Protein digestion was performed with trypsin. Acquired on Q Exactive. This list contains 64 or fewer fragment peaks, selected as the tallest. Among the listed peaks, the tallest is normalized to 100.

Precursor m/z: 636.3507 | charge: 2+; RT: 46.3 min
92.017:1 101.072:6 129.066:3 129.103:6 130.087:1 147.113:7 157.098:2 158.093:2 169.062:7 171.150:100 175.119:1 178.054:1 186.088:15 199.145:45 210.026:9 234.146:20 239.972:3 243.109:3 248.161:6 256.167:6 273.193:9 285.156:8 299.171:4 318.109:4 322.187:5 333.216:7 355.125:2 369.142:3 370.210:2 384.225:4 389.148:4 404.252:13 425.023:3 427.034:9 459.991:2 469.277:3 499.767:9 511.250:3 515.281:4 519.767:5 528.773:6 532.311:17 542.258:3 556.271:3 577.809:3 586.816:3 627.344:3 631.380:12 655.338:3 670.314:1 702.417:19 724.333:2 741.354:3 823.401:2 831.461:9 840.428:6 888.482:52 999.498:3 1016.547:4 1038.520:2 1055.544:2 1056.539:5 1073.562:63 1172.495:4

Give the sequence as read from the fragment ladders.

The precursor at m/z 636.3507, charge 2+, has a neutral mass of 1270.687 Da.

y series read C-terminus first; origin at water plus a proton (19.018):
y1 147.113: +128.095 = K
y2 234.146: +87.033 = S
y3 333.216: +99.070 = V
y4 404.252: +71.036 = A
y5 532.311: +128.059 = Q
y6 631.380: +99.069 = V
y7 702.417: +71.037 = A
y8 831.461: +129.044 = E
y9 888.482: +57.021 = G
y10 1016.547: +128.065 = Q
y11 1073.562: +57.015 = G
From the end of the y ladder to the whole peptide (MH+): 198.13 = tentatively V + V

b series, N-terminal end first, starting from the mass of a proton (1.007):
b2 199.145: +198.138 = tentatively V + V
b3 256.167: +57.022 = G
b4 384.225: +128.058 = Q

Together the steps give (198.138 Da)GQGEAVQAVSK, with each open stretch written as its mass.

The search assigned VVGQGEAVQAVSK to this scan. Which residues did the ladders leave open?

198.138 = VV (calculated 198.137)
Its calculated mass is 1270.688 Da, and the precursor gives 1270.687.

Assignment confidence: 99%
Fragment assignments: 101.072 [Imm-Q], 129.103 [y1-H2O], 130.087 [y1-NH3], 147.113 [y1], 157.098 [int VG], 158.093 [int GQ-CO], 171.150 [a2], 186.088 [int GQ], 199.145 [b2], 234.146 [y2], 243.109 [int GQG], 256.167 [b3], 285.156 [int VGQ], 299.171 [int AVQ], 333.216 [y3], 370.210 [int AVQA], 384.225 [b4], 404.252 [y4], 499.767 [y10-H2O++], 515.281 [y5-NH3], 528.773 [y11-NH3++], 532.311 [y5], 577.809 [y12-H2O++], 586.816 [y12++], 627.344 [p-H2O++], 631.380 [y6], 702.417 [y7], 831.461 [y8], 888.482 [y9], 1016.547 [y10], 1055.544 [y11-H2O], 1056.539 [y11-NH3], 1073.562 [y11]